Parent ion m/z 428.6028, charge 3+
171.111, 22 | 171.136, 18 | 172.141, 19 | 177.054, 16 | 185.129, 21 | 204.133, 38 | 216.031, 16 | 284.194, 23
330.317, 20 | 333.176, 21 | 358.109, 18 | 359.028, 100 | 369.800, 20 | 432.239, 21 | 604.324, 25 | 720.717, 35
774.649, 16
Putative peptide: LAVEALVRTRR (low, 60%); or another sequence or form (low, 40%)
Peak annotations: b(2) 185.129, b(3) 284.194

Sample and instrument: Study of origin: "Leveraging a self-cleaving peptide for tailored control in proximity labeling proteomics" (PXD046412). Species sampled: Homo sapiens. The sample: material: cells; extract: streptavidin pull-down of biotinylated proteins. Proteolytic enzyme: trypsin. Note that the instrument was Q Exactive HF. Note that fragments of known charge are reported as if singly charged.